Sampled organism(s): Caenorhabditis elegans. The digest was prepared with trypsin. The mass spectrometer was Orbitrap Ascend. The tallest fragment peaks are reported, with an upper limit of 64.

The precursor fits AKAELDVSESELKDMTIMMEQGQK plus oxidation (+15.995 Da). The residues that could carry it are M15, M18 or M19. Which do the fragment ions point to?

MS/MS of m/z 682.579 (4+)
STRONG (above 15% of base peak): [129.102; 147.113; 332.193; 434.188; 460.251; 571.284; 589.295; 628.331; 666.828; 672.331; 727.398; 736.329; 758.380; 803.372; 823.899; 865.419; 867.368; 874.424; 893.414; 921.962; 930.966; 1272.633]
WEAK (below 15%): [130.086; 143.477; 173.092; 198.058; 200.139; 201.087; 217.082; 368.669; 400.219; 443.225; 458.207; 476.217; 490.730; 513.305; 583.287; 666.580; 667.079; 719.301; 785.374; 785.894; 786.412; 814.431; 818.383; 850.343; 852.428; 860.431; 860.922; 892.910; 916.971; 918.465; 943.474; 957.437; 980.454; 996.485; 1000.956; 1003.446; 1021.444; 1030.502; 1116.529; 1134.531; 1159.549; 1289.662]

Answer: M19 (AKAELDVSESELKDMTIMM(ox)EQGQK). A modification at M19 accounts for y6^2 at 368.669, y6 at 736.329 and b18^2 at 996.485, whereas one at M18 does not. What is seen for y6 at 736.329, y7 at 867.368 and b16^2 at 874.424 fits M19 and does not fit M15.

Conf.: 99%
Peak annotations:
  147.113 y1
  332.193 y3
  460.251 y4
  589.295 y5
  736.329 y6
  368.669 y6^2
  867.368 y7
  434.188 y7^2
  980.454 y8
  490.730 y8^2
  892.910 y15^2
  957.437 y16^2
  1000.956 y17^2
  200.139 b2
  400.219 b4
  513.305 b5
  628.331 b6
  727.398 b7
  814.431 b8
  943.474 b9
  1030.502 b10
  1159.549 b11
  1272.633 b12
  758.380 b14^2
  823.899 b15^2
  874.424 b16^2
  583.287 b16^3
  930.966 b17^2
  996.485 b18^2
  1134.531 b20^2
  818.383 b22^3
  129.102 y1-H2O
  130.086 y1-NH3
  443.225 y4-NH3
  571.284 y5-H2O
  672.331 y6-CH4SO
  719.301 y6-NH3
  803.372 y7-CH4SO
  850.343 y7-NH3
  865.419 b16-H2O^2
  921.962 b17-H2O^2
  666.580 p-CH4SO^4
  173.092 internal-AE-CO
  201.087 internal-AE
  217.082 internal-SE
  476.217 internal-KDMT
  666.828 p-CH4SO^4 iso1
  667.079 p-CH4SO^4 iso2
  893.414 y15^2 iso1